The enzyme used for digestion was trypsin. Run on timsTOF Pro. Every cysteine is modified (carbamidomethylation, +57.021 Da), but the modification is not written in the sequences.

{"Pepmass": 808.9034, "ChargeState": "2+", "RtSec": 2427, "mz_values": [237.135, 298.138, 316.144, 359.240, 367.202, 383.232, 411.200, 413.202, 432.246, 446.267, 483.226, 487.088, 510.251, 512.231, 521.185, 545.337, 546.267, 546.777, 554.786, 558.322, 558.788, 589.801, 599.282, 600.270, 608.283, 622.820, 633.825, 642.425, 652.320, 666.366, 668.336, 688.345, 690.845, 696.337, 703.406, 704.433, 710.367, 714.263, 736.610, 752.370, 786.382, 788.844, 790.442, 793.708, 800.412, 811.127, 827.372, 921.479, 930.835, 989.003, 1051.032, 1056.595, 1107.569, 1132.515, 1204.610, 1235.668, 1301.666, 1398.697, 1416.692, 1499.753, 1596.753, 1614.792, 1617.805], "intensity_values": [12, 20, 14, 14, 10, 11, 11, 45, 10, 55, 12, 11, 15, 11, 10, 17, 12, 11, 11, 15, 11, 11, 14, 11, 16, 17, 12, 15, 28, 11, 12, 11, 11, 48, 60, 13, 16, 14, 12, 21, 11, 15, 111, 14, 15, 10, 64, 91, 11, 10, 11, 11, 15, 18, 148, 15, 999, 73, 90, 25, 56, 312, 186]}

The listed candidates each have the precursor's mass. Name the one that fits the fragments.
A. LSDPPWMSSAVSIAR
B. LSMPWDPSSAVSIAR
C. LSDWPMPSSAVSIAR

A, i.e. LSDPPWMSSAVSIAR.

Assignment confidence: near certain
Ion assignments:
359.24,y3+
446.27,y4+
545.34,y5+
703.41,y7+
790.44,y8+
921.48,y9+
1107.57,y10+
1204.61,y11+
1301.67,y12+
1416.69,y13+
752.37,y14++
316.14,b3+
413.20,b4+
510.25,b5+
696.34,b6+
827.37,b7+
1398.70,y13-H2O+
298.14,b3-H2O+
668.34,a6+
512.23,int(PPWM)